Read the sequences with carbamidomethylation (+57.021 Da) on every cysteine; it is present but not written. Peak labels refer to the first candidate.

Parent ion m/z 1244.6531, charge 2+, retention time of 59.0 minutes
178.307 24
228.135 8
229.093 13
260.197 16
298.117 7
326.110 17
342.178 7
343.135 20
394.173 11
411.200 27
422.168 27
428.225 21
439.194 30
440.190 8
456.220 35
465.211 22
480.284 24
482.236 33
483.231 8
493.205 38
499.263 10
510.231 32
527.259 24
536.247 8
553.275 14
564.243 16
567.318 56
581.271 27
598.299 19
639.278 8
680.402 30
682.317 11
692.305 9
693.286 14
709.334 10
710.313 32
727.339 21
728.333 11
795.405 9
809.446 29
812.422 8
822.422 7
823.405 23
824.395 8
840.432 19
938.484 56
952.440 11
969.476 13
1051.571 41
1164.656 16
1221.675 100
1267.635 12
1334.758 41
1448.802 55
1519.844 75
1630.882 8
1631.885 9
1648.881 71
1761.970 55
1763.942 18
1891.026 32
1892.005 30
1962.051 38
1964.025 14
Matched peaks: internal NL (228.14) | b3 (229.09) | y2 (260.20) | b4-17 (326.11) | internal NNL (342.18) | b4 (343.14) | a5 (428.23) | b5-17 (439.19) | b5 (456.22) | y4 (480.28) | a6 (499.26) | b6-17 (510.23) | b6 (527.26) | y5 (567.32) | b7-17 (581.27) | b7 (598.30) | y6 (680.40) | b8-18 (709.33) | b8-17 (710.31) | b8 (727.34) | y7 (809.45) | b9-18 (822.42) | b9-17 (823.41) | b9 (840.43) | y8 (938.48) | b10-17 (952.44) | b10 (969.48) | y9 (1051.57) | y10 (1164.66) | y11 (1221.68) | b13 (1267.64) | y12 (1334.76) | y13 (1448.80) | y14 (1519.84) | y15-18 (1630.88) | y15-18 13C (1631.89) | y15 (1648.88) | y16 (1761.97) | y17 (1891.03) | y18 (1962.05)
Top hit: GGNNLAAELEANLGLIEEISGYLK
P(correct): 0.99
Formula: C109H178N28O38 | Calculated mass: 2487.2857 Da | Mass error: +2.4 ppm | Bonds covered: 19 of 23 | Protein: Insulin receptor (INSR, P06213) | Protein positions: 373-396 | Order taken from the database: G1-N3, G21-Y22, L23-K24

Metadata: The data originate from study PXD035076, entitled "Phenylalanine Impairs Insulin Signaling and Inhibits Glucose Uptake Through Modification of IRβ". The sample derives from Homo sapiens. FLAG-tagged insulin receptor expressed in HepG2 cells, anti-FLAG magnetic bead pulldown, on-bead trypsin digestion; data-dependent LC-MS/MS on Orbitrap Fusion Lumos with HCD, compared against synthetic standard peptides. Sample conditions: strain: HepG2; material: cells; genotype: ectopic expression of FLAG-tagged insulin receptor; extract: anti-FLAG immunoprecipitation of insulin receptor, on-bead trypsin digest. The sample was digested using trypsin. Tandem mass spectra were obtained on Orbitrap Fusion Lumos by means of HCD fragmentation.